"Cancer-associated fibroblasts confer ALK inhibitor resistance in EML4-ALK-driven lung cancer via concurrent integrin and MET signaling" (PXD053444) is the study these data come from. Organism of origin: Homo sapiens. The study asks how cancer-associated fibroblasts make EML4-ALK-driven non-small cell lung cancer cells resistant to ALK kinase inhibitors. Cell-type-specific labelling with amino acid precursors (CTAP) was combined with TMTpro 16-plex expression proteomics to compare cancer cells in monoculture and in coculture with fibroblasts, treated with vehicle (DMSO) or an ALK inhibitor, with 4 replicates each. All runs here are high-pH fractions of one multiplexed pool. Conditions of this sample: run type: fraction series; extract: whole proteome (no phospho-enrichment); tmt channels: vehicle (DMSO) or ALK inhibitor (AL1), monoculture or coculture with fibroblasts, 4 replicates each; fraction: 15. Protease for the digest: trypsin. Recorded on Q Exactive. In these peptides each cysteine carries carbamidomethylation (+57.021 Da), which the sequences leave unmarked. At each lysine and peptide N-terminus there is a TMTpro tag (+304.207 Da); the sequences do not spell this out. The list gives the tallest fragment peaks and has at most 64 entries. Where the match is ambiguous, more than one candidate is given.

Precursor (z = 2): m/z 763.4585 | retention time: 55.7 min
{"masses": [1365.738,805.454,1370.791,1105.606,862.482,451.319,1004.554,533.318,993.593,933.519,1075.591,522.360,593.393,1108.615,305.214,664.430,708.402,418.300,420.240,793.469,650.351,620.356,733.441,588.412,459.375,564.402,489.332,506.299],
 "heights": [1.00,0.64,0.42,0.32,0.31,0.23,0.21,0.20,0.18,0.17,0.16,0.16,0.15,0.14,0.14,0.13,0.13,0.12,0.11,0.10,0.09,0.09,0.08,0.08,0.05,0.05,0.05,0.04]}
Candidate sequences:
1. LDSLEAAAK	99%
Protein match: Myosin light chain kinase, smooth muscle (MYLK, Q15746)
Position in protein: 285-293
Protein's organism: Homo sapiens
Measured neutral mass: 1524.902 Da
Fragment matches:
862.482: b(5)
451.319: y(1)
1004.554: b(7)
993.593: y(7)
933.519: b(6)
1075.591: b(8)
522.360: y(2)
593.393: y(3)
1108.615: y(8)
305.214: whole tag
664.430: y(4)
418.300: b(1)
793.469: y(5)
620.356: b(3)
733.441: b(4)